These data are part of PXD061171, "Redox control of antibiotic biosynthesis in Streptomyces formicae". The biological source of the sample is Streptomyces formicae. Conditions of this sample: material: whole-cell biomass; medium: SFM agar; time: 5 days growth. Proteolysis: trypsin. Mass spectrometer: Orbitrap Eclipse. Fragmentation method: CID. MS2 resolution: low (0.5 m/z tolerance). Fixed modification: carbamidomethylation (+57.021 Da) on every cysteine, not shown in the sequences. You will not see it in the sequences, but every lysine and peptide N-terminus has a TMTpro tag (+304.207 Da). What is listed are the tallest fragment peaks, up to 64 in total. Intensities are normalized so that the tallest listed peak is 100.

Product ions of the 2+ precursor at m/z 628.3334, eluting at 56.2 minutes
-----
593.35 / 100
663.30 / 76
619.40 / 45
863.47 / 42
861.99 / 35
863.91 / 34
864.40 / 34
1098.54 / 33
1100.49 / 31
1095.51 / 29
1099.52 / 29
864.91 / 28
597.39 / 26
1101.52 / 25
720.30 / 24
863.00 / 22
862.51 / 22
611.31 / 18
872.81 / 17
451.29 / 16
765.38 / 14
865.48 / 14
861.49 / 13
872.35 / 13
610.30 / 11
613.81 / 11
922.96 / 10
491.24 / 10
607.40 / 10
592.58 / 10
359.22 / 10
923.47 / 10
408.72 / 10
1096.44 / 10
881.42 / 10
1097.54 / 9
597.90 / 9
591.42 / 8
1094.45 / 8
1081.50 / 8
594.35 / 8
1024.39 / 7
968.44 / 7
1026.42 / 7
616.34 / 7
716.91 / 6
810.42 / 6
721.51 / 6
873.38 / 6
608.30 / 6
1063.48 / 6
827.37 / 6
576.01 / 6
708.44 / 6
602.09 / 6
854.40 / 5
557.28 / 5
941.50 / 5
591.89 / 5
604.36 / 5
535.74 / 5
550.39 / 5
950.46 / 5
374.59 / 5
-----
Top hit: GEGDFASLR 90%; else GEGDFASIR 5%
Modified residues: only the fixed ones | Theoretical neutral mass: 1254.6529 Da | Matched intensity: 33% | Bonds covered: 7 of 8 | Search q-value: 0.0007 | Precursor neutral mass: 1254.652 Da
Fragment ions (top candidate): y5 (593.35); y6 +D (708.44); y7 +G (765.38); b2 +GE (491.24); b4 +GD (663.30); b5 +F (810.42); b6 +A (881.42); b7 +S (968.44); b8 +L (1081.50); b6-H2O (863.47); b7-H2O (950.46); b8-H2O (1063.48); precursor-H2O^2 (619.40); y5 iso1 (594.35)